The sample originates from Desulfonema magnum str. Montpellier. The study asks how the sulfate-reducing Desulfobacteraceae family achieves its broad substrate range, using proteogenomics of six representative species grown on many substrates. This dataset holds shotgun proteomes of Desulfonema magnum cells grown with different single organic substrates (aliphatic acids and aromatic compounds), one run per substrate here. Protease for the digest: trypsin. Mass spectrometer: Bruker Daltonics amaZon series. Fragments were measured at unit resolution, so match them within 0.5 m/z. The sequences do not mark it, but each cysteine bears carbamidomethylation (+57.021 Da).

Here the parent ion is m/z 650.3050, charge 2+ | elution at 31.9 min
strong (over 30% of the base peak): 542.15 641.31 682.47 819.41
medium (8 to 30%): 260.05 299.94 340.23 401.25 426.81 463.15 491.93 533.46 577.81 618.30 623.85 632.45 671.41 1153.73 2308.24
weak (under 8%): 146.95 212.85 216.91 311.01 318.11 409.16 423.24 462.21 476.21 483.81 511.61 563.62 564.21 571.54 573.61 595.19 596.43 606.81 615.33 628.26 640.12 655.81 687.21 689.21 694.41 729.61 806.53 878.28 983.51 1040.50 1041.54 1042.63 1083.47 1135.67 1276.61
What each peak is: y1 (146.95), b2 (216.91), y2 (260.05), b3-18 (299.94), b3 (318.11), y7-18^2 (401.25), y3 (423.24), b4-18 (463.15), y4-18 (476.21), y8^2 (491.93), y9-18^2 (533.46), y9^2 (542.15), y5 (595.19), y10^2 (606.81), b5 (618.30), precursor-18^2 (641.31), y6 (682.47), b6-18 (687.21), b7 (806.53), y7 (819.41), b9 (1040.50), b9 iso1 (1041.54), y9 (1083.47), b10-18 (1135.67), b10 (1153.73)
Proposed peptide: SETYHSTAYIK
Certainty: 99%
Alternatives: none found
Mods: none; Molecular formula: C58H86N14O20; Calculated mass: 1298.6143 Da; Cleavages seen: 10 of 10; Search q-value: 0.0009; Taxon: Desulfonema magnum; Residues the ladder does not order: none